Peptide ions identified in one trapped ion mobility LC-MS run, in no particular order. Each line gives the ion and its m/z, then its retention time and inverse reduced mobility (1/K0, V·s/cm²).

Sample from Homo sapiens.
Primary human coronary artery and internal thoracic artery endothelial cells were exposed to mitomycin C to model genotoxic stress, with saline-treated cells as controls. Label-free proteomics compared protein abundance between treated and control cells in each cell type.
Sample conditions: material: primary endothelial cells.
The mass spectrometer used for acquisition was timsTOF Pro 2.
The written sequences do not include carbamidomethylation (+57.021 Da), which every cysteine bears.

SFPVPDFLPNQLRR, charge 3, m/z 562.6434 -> 1/K0 0.796, RT 51.5 min
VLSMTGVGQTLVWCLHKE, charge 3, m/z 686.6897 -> 1/K0 0.958, RT 52.4 min
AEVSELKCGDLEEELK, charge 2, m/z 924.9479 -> 1/K0 1.156, RT 28.4 min
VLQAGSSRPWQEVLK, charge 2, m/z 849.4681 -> 1/K0 1.165, RT 31.9 min
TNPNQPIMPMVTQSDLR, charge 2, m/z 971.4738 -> 1/K0 1.154, RT 38.6 min
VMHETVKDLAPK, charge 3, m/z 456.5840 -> 1/K0 0.852, RT 13.3 min
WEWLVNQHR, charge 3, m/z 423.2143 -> 1/K0 0.739, RT 31.8 min
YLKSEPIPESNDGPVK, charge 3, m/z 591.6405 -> 1/K0 0.894, RT 18.2 min
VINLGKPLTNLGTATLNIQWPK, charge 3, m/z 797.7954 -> 1/K0 1.101, RT 57.0 min
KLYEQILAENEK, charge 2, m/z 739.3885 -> 1/K0 1.028, RT 22.6 min
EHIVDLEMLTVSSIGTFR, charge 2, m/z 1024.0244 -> 1/K0 1.292, RT 57.7 min
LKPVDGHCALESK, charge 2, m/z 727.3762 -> 1/K0 1.048, RT 10.4 min
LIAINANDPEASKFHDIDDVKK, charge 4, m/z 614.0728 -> 1/K0 0.897, RT 27.7 min
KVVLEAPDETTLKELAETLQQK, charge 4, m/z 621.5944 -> 1/K0 0.885, RT 53.5 min
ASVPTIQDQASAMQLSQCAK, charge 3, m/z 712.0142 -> 1/K0 0.985, RT 31.8 min
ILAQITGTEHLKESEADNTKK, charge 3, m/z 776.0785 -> 1/K0 1.028, RT 17.4 min
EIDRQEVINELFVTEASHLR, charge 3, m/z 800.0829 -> 1/K0 1.058, RT 50.9 min
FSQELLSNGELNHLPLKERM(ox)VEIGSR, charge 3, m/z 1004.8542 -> 1/K0 1.169, RT 55.1 min
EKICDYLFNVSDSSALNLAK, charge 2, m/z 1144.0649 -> 1/K0 1.286, RT 51.8 min
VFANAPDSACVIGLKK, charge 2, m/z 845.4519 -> 1/K0 1.161, RT 28.8 min
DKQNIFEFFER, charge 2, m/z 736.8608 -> 1/K0 1.019, RT 51.6 min
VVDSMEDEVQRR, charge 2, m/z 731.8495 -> 1/K0 1.035, RT 12.7 min
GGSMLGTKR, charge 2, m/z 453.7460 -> 1/K0 0.835, RT 7.2 min
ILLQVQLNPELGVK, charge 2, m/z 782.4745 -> 1/K0 1.121, RT 52.2 min
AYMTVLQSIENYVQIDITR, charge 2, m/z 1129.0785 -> 1/K0 1.285, RT 62.9 min
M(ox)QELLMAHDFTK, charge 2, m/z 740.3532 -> 1/K0 1.065, RT 27.6 min
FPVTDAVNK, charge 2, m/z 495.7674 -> 1/K0 0.844, RT 18.2 min
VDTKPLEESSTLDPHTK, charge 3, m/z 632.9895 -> 1/K0 0.975, RT 16.9 min
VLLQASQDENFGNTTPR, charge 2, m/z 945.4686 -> 1/K0 1.128, RT 27.4 min
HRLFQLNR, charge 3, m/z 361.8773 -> 1/K0 0.733, RT 14.6 min
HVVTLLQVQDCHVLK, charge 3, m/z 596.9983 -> 1/K0 0.942, RT 31.7 min
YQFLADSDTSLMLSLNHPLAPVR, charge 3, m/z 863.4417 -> 1/K0 1.114, RT 57.0 min
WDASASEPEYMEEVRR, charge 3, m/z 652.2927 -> 1/K0 0.891, RT 26.2 min
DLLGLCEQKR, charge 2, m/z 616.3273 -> 1/K0 0.973, RT 24.6 min
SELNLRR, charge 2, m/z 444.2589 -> 1/K0 0.814, RT 9.7 min
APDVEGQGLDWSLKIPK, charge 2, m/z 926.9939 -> 1/K0 1.202, RT 44.2 min
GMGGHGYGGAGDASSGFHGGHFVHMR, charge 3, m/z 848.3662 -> 1/K0 1.058, RT 16.7 min
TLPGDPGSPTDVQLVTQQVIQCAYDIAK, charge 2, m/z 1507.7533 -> 1/K0 1.439, RT 62.1 min
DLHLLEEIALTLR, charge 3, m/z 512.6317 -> 1/K0 0.808, RT 62.2 min
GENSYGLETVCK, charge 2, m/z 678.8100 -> 1/K0 0.976, RT 18.2 min
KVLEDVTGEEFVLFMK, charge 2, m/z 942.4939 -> 1/K0 1.171, RT 54.0 min